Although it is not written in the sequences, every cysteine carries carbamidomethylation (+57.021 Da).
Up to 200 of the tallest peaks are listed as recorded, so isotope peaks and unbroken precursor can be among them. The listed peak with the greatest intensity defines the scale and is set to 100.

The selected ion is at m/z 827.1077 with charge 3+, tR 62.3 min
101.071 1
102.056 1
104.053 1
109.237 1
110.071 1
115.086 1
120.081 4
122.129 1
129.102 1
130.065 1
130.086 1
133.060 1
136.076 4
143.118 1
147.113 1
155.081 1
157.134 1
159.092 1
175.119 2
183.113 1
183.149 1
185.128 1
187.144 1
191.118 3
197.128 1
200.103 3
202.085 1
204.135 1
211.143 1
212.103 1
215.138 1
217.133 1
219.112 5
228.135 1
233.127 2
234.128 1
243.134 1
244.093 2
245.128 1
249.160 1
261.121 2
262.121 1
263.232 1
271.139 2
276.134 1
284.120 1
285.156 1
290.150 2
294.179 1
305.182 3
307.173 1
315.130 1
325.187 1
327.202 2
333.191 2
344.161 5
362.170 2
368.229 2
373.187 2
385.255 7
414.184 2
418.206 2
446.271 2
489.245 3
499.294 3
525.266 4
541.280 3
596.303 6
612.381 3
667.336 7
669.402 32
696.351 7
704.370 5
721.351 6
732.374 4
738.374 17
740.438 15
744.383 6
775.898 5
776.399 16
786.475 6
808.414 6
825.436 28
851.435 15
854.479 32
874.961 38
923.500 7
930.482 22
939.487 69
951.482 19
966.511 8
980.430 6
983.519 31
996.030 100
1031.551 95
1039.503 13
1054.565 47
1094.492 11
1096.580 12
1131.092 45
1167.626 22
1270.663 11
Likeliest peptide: no reliable match

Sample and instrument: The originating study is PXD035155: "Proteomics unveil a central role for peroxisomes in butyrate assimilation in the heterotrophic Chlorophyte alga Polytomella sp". The sample is from Polytomella sp. SAG 198.80. Total cell proteins stacked in 12% SDS-PAGE, in-gel trypsin digestion; nanoLC-MS/MS on Ultimate 3000 RSLCnano with C18 column (80 min gradient) and Q Exactive HF; label-free MS1 quantification. The sample: strain: SAG 198.80; material: cells; medium: HBP medium with butyrate (1 gC/L); time: exponential growth phase. Protein cleavage by trypsin. MS instrument: Q Exactive HF.